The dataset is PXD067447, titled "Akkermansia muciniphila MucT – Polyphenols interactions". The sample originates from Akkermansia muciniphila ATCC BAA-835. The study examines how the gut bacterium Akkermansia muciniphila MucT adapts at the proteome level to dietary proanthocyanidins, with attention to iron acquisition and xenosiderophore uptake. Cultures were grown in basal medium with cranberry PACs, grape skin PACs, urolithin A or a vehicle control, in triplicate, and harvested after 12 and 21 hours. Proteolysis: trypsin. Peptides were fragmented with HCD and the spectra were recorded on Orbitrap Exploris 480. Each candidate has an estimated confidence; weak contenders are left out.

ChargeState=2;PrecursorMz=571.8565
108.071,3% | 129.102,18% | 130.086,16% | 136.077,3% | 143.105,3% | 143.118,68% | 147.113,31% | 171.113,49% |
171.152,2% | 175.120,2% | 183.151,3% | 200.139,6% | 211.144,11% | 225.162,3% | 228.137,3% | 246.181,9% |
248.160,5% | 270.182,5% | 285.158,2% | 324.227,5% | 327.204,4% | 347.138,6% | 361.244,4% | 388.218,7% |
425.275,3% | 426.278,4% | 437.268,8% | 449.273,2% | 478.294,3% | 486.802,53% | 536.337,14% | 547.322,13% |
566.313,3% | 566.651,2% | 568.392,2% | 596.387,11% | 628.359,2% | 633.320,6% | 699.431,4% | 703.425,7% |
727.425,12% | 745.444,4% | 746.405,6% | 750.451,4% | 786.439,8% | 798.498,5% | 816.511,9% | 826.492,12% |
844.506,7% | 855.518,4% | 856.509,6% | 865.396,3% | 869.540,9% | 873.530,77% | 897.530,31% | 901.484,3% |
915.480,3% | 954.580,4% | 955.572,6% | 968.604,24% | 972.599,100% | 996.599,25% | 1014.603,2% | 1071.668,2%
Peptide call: AVVGLRPGFVK
Estimated probability: 99%
Other possibilities: none
Modified residues: none
Calculated mass: 1141.6972 Da
Bonds covered: 8 of 10
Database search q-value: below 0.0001
Protein's organism: Akkermansia muciniphila
Neutral mass: 1141.698 Da
Peak identities: y1-H2O (129.102), y1-NH3 (130.086), a2 (143.118), y1 (147.113), b2 (171.113), y2 (246.181), b3 (270.182), b4 (327.204), y8++ (437.268), b9++ (449.273), y9-NH3++ (478.294), y9++ (486.802), y10++ (536.337), y5 (547.322), a6 (568.392), b6 (596.387), y6 (703.425), y7 (816.511), y8-NH3 (856.509), a9 (869.540), y8 (873.530), b9 (897.530), y9-NH3 (955.572), a10 (968.604), y9 (972.599), b10 (996.599), y10 (1071.668)